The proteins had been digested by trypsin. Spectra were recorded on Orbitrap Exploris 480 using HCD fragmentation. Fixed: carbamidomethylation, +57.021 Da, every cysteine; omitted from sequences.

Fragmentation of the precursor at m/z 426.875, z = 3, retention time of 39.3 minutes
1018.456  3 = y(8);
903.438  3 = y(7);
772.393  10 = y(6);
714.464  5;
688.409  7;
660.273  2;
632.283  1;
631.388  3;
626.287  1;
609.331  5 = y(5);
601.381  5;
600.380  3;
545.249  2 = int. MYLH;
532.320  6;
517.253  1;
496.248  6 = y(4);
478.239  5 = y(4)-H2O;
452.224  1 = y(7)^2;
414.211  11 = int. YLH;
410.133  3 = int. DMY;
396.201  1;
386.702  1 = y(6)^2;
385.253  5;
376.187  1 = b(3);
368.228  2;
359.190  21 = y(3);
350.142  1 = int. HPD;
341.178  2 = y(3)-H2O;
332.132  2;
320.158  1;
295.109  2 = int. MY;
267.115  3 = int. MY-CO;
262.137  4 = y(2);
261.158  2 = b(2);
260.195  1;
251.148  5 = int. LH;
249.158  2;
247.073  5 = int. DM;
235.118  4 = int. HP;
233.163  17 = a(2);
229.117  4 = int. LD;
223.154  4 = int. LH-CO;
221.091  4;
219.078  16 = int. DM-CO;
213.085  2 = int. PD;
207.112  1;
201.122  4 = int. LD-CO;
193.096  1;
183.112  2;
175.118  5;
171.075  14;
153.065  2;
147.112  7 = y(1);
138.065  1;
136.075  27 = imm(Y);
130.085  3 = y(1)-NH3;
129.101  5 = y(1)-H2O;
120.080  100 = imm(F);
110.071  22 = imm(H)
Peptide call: FLDMYLHPDK [very strong, 99%]
Calculated mass: 1277.6114 Da; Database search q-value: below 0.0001; Neutral mass: 1277.603 Da; Order taken from the database: F1-L2